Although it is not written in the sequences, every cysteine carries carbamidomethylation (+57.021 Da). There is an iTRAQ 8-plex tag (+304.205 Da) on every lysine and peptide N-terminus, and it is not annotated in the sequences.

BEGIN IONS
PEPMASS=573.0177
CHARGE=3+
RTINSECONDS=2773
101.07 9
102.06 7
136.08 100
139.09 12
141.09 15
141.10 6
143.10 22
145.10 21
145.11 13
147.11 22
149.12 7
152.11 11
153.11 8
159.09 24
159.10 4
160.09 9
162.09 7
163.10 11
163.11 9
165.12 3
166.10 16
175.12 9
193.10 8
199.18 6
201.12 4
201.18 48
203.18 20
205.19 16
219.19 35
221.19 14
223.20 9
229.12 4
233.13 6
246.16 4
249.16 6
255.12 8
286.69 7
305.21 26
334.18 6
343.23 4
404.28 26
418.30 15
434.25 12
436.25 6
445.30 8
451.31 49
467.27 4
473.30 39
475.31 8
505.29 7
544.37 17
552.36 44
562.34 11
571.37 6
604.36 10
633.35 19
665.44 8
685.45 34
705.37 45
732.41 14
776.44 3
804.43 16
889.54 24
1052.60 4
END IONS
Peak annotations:
- y1 +K, 451.31
- y2 +T, 552.36
- y3 +L, 665.44
- b2 +PA, 473.30
- b4 +VI, 685.45
- b6 +FG, 889.54
- b7 +Y, 1052.60
- a2, 445.30
- a3, 544.37
- internal-GYL, 334.18
- immonium Y, 136.08
- whole tag, 305.21
Possible peptides:
1) PAVIFGYLTK, probability 99%
Monoisotopic mass: 1716.0436 Da | Precursor error: -7.1 ppm | Share of listed intensity explained: 36% | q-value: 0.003 | Source protein: Photosystem II CP43 reaction center protein (psbC, B0JR68) | Precursor neutral mass: 1716.031 Da | Specificity: one end was not made by the enzyme | Stretches of unproven order: P1-A2, V3-I4, F5-G6

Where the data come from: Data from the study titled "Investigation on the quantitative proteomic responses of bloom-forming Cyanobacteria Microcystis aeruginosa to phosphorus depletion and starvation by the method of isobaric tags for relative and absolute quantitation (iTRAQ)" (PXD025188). Species: Microcystis aeruginosa. The study asks how phosphorus limitation changes the proteome of the bloom-forming cyanobacterium Microcystis aeruginosa FACHB-905 and its microcystin production. Cultures were grown for 7 days at 5.4, 0.054 or 0 mg/L phosphorus, and biological replicates were combined in one 8-plex iTRAQ experiment. The runs are the 15 SCX fractions of that single labelled mixture. Conditions of this sample: strain: FACHB-905; material: cells; medium: BG-11 with varied phosphorus; time: 7 days; mixed conditions: phosphorus 5.4 mg/L (2 replicates), 0.054 mg/L (3 replicates), 0 mg/L (3 replicates); fraction: SCX fraction 5. The peptides come from proteins digested with trypsin. How were the spectra acquired? On Q Exactive HF, using HCD.